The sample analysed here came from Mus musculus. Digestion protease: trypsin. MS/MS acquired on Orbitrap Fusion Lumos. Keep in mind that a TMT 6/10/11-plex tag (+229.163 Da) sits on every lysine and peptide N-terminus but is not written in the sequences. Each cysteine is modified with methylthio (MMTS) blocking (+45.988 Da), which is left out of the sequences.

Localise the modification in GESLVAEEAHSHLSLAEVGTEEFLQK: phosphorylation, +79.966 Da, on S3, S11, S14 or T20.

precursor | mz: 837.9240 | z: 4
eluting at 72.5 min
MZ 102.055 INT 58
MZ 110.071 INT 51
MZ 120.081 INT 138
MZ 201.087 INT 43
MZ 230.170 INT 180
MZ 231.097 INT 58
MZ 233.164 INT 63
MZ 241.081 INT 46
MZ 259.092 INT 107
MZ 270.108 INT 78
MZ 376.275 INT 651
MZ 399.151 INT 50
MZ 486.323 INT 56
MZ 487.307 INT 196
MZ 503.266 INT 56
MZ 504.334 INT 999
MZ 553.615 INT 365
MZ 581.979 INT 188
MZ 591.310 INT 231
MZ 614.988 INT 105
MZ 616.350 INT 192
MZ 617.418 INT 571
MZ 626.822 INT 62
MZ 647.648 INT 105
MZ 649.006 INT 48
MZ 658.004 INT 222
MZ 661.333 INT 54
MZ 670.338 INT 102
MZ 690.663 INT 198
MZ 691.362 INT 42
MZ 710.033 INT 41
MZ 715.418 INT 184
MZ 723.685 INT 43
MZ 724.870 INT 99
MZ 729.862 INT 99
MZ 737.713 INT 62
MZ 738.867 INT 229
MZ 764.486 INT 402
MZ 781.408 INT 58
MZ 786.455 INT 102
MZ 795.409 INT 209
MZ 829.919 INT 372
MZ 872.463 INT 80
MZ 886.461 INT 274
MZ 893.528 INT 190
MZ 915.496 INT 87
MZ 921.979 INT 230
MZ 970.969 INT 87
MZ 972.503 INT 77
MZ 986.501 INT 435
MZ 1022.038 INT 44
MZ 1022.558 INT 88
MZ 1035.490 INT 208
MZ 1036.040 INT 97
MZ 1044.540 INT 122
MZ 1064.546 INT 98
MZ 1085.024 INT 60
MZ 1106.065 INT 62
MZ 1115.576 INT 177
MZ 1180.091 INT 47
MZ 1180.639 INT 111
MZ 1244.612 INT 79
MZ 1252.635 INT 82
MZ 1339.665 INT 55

Modified at S14: GESLVAEEAHSHLS(ph)LAEVGTEEFLQK. Supporting ion data: b11 2+ at 670.338, b12 2+ at 738.867 and b13 2+ at 795.409. Fit: S14, not S11. Evidence: b17 3+ at 690.663, b17 2+ at 1035.490 and y8 at 1180.639. Fits S14. Does not fit T20. b4 at 616.350, b12 2+ at 738.867 and b13 2+ at 795.409 will fit S14 but will not fit S3.

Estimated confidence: secure
Assigned peaks: E immonium (102.055), H immonium (110.071), F immonium (120.081), int(AE) (201.087), tag ion (230.170), int(TE) (231.097), int(EE-H2O) (241.081), int(EE) (259.092), y1 (376.275), y2-H2O (486.323), y2-NH3 (487.307), b3 (503.266), y2 (504.334), b4 (616.350), y3 (617.418), b10 2+ (626.822), b16 3+ (647.648), b11-H2O 2+ (661.333), b11 2+ (670.338), b17 3+ (690.663), b5 (715.418), b18 3+ (723.685), b12-H2O 2+ (729.862), b12 2+ (738.867), y4 (764.486), b6 (786.455), b13 2+ (795.409), b14-H3PO4 2+ (829.919), b15-H3PO4 2+ (886.461), y5 (893.528), b7 (915.496), b16-H3PO4 2+ (921.979), b16 2+ (970.969), b17-H3PO4 2+ (986.501), b17 2+ (1035.490), b18-H3PO4 2+ (1036.040), b8 (1044.540), b19-H3PO4 2+ (1064.546), b18 2+ (1085.024), b9 (1115.576), y8 (1180.639), b10 (1252.635), b11 (1339.665)